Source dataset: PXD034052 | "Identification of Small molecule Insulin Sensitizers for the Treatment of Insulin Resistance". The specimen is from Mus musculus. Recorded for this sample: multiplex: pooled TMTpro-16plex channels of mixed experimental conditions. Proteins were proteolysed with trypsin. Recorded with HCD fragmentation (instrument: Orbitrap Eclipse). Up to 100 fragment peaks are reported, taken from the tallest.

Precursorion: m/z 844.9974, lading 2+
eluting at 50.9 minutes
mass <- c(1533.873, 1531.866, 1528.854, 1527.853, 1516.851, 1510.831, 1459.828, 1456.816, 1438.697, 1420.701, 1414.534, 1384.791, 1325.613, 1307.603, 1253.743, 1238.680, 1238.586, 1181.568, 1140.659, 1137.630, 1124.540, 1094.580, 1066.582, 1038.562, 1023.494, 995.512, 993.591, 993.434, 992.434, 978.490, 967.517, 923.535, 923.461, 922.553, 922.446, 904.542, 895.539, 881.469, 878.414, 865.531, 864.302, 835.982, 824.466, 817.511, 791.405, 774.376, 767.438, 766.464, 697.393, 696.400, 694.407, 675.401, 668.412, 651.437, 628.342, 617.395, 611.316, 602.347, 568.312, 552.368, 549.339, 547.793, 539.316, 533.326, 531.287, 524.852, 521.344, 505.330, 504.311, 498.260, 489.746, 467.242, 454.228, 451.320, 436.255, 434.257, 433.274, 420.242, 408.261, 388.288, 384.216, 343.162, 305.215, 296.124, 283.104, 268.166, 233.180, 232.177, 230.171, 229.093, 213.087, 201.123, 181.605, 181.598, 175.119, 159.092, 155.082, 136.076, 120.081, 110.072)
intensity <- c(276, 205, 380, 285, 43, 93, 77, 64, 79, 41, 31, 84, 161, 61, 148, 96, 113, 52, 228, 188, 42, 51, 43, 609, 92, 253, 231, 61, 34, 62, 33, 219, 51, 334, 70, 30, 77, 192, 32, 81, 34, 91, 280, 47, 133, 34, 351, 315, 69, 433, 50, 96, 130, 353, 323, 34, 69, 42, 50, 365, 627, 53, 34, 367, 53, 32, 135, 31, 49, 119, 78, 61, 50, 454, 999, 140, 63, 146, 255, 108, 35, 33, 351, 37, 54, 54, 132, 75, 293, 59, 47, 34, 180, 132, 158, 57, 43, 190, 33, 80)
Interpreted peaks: {"451.320": "y1+ +K[+304.2071]", "552.368": "y2+ +T", "651.437": "y3+ +V", "766.464": "y4+ +D", "865.531": "y5+ +V", "433.274": "y5++", "922.553": "y6+ +G", "993.591": "y7+ +A", "1140.659": "y8+ +F", "1253.743": "y9+ +I", "436.255": "b1+ +[+304.2071]-M", "549.339": "b2+ +I", "767.438": "b4+ +FA", "824.466": "b5+ +G", "923.535": "b6+ +V", "1038.562": "b7+ +D", "1137.630": "b8+ +V", "1238.680": "b9+ +T", "904.542": "y6-H2O+", "408.261": "a1+", "521.344": "a2+", "668.412": "a3+", "895.539": "a6+", "201.123": "int. VT", "343.162": "int. AGVD", "120.081": "imm. F", "305.215": "intact tag"}
Peptide call: [+304.2071]-MIFAGVDVTK[+304.2071] 0.99
Modified residues: a TMTpro tag on the N-terminus and a TMTpro tag on K10 | Calculated monoisotopic mass: 1687.9828 Da | Error: -1.5 ppm | Bonds covered: 9 of 9 | Source protein: Succinate dehydrogenase [ubiquinone] flavoprotein subunit, mitochondrial (Sdha, Q8K2B3) | Protein's organism: Mus musculus | Neutral mass: 1687.980 Da | Order taken from the database: none